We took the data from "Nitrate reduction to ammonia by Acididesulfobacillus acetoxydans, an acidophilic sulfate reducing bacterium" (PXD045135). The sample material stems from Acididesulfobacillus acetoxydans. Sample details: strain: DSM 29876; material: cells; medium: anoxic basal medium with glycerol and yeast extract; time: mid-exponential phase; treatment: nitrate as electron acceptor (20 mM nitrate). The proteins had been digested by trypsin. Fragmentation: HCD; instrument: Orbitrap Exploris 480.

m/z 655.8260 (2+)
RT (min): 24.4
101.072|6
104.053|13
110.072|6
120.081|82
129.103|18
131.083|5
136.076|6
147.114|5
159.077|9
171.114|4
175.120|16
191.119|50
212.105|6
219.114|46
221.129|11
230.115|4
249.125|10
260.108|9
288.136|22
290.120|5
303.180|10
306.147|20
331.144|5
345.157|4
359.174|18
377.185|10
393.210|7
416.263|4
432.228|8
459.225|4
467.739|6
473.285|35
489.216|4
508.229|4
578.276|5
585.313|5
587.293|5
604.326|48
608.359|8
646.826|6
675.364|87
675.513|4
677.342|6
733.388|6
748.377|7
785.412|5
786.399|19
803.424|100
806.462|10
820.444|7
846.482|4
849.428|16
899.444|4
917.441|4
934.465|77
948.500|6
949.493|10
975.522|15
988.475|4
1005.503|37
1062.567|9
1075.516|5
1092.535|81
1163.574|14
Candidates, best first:
1) FASAMQAMGIQR (secure)
Modifications: none
Monoisotopic mass: 1309.6271 Da
Error: +7.9 ppm
Share of listed intensity explained: 81%
Cleavages seen: 11 of 11
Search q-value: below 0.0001
Observed mass: 1309.637 Da
Fragment assignments: [(101.072, "imm. Q"), (104.053, "imm. M"), (120.081, "imm. F"), (131.083, "internal AS-CO"), (159.077, "internal AS"), (171.114, "internal GI"), (175.120, "y1"), (191.119, "a2"), (212.105, "internal ASA-H2O"), (219.114, "b2"), (230.115, "internal ASA"), (260.108, "internal MQ"), (288.136, "b3-H2O"), (290.120, "internal SAM"), (303.180, "y2"), (306.147, "b3"), (331.144, "internal AMQ"), (359.174, "b4-H2O"), (377.185, "b4"), (416.263, "y3"), (459.225, "y8-NH3^2"), (467.739, "y8^2"), (473.285, "y4"), (508.229, "b5"), (604.326, "y5"), (646.826, "p-H2O^2"), (675.364, "y6"), (786.399, "y7-NH3"), (803.424, "y7"), (917.441, "y8-NH3"), (934.465, "y8"), (988.475, "y9-NH3"), (1005.503, "y9"), (1075.516, "y10-NH3"), (1092.535, "y10"), (1163.574, "y11")]
Probable co-eluting peptide: KIFSQELEIAPTPLHNK, charge 3, m/z 655.70; its peaks: y1 147.114, y5 608.359, b6 733.388, y7 806.462, b7 846.482, b8 975.522